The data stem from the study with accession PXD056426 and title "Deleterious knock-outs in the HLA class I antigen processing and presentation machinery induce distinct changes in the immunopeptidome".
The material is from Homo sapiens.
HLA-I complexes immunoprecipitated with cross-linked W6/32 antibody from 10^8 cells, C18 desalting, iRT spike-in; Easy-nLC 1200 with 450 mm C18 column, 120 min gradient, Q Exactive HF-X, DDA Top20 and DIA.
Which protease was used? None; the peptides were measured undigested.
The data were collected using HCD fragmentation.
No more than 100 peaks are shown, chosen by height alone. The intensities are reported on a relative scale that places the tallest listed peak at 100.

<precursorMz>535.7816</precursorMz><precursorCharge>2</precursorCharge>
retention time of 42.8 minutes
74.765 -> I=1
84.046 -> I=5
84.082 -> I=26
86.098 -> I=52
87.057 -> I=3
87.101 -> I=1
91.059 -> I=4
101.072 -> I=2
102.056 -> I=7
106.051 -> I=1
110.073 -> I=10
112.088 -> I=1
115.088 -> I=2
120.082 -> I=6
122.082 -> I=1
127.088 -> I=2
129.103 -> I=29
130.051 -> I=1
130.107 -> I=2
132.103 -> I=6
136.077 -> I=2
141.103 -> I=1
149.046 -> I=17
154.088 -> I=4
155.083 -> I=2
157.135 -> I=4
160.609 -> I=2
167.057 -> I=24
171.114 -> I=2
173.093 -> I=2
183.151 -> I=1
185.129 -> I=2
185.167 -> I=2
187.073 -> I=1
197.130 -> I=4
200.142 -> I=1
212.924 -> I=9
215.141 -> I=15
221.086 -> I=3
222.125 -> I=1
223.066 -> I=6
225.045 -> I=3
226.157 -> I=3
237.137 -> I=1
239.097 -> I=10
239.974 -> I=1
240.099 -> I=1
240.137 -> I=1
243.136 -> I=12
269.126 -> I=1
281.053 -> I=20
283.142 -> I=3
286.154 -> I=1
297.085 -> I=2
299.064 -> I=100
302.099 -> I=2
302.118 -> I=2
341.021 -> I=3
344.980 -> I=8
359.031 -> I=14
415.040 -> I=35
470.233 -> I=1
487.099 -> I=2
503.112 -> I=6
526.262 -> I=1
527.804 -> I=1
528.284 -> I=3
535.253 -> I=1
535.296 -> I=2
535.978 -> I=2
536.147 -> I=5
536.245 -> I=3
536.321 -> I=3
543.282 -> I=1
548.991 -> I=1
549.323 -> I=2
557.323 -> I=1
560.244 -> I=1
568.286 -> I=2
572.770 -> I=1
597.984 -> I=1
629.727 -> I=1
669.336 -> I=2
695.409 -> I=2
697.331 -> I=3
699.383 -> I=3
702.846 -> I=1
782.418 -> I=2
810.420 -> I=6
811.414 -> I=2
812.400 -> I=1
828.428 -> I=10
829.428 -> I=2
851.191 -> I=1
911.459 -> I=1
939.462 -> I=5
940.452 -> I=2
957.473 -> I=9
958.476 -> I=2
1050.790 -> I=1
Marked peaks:
86.098	immonium L/I
215.141	a2
243.136	b2
828.428	y7
957.473	y8
102.056	immonium E
132.103	y1
810.420	b7
84.046	immonium E-H2O
939.462	b8
699.383	y6
528.284	b4
283.142	int. PGQ
829.428	y7 13C
958.476	y8 13C
101.072	immonium Q
811.414	b7 13C
782.418	a7
940.452	y8-NH3
543.282	y5
87.101	immonium L/I 13C
112.088	immonium R-NH3
470.233	b8(2+)
911.459	a8
ID: IEERPGQEL [almost certain]
Calculated mass: 1069.5404 Da; Mass error: +7.7 ppm; Bond coverage: 6 of 8; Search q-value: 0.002; From protein: Methylthioribose-1-phosphate isomerase (MRI1, Q9BV20); Precursor neutral mass: 1069.549 Da; Order taken from the database: P5-Q7